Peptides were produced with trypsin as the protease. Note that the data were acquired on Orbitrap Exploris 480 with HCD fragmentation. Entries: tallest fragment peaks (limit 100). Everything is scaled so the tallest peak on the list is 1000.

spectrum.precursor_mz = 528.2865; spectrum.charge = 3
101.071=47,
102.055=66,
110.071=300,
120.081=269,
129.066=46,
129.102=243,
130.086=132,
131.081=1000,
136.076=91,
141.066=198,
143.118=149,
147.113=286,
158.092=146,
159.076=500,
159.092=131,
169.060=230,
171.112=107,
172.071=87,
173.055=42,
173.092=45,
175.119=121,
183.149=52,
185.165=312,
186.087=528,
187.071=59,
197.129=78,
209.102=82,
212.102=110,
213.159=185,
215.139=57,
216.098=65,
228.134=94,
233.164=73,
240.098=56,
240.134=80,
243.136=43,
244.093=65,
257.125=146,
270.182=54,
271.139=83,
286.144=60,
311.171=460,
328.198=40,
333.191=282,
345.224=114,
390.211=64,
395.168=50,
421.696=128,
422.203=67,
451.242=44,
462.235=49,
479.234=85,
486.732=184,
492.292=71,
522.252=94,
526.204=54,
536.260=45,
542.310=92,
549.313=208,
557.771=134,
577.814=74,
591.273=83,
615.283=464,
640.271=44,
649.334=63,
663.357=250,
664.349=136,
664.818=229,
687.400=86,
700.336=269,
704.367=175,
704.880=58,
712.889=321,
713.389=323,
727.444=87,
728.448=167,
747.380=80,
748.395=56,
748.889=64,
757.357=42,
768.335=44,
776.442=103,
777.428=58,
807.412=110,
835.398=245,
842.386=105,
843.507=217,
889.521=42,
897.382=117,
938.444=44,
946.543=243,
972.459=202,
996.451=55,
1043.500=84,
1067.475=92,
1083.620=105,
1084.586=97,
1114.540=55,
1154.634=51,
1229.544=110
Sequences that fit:
* SAGNVAHGLLNGFGLR (confident)
Molecular formula: C69H111N23O20
Mass error: +0.1 ppm
Intensity explained: 36%
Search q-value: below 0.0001
Neutral mass: 1581.838 Da
Assignments: 131.081 = a2+, 159.076 = b2+, 713.389 = y14++ isotope, 712.889 = y14++, 110.071 = immonium H, 120.081 = immonium F, 663.357 = y6+, 946.543 = y9+, 549.313 = y5+, 141.066 = b2-H2O+, 704.367 = y14-NH3++, 158.092 = y1-NH3+, 175.119 = y1+, 345.224 = y3+, 807.412 = b9+, 1083.620 = y10+, 776.442 = y7+, 542.310 = y10++, 271.139 = int. GNV, 492.292 = y4+, 216.098 = b3+, 704.880 = b15++, 1154.634 = y11+, 889.521 = y8+, 328.198 = y3-NH3+